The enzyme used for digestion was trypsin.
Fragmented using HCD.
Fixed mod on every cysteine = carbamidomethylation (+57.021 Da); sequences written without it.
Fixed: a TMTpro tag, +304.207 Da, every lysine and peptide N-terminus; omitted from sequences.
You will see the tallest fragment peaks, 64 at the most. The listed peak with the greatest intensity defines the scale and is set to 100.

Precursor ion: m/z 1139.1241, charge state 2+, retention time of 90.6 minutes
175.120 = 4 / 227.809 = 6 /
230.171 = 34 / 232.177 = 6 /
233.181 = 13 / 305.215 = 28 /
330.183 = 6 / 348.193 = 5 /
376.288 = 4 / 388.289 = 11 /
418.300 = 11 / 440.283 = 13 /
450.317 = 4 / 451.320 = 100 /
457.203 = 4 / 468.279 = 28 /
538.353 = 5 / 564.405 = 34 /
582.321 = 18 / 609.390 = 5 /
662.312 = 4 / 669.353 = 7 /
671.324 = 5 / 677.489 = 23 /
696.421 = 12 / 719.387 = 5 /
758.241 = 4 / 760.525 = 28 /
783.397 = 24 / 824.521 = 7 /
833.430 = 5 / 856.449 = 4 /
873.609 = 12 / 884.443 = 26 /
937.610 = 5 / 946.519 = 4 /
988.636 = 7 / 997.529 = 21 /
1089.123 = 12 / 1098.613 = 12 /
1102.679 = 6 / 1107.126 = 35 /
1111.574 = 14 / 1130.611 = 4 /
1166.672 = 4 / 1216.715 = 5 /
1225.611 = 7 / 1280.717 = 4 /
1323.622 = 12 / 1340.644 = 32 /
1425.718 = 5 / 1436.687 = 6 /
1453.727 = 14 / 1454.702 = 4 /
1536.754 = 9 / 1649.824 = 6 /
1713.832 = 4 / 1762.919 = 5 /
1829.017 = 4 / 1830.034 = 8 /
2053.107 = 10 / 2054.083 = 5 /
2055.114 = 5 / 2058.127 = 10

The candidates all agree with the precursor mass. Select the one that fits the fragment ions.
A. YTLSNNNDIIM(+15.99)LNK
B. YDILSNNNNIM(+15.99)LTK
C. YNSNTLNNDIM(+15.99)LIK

Candidate C. The number of matched b and y ions is 6 for A, 2 for B and 18 for C.

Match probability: 0.99
Peak annotations:
451.32,y1
564.41,y2
677.49,y3
824.52,y4
937.61,y5
1166.67,y7
1280.72,y8
468.28,b1
582.32,b2
669.35,b3
783.40,b4
884.44,b5
997.53,b6
1111.57,b7
1225.61,b8
1340.64,b9
1453.73,b10
1713.83,b12
760.53,y4-CH4SO
873.61,y5-CH4SO
988.64,y6-CH4SO
1102.68,y7-CH4SO
1323.62,b9-NH3
1436.69,b10-NH3
1536.75,b11-CH4SO
440.28,a1
856.45,a5
1107.13,precursor-CH4SO++
1130.61,precursor-NH3++
457.20,int(LNND)
305.22,tag ion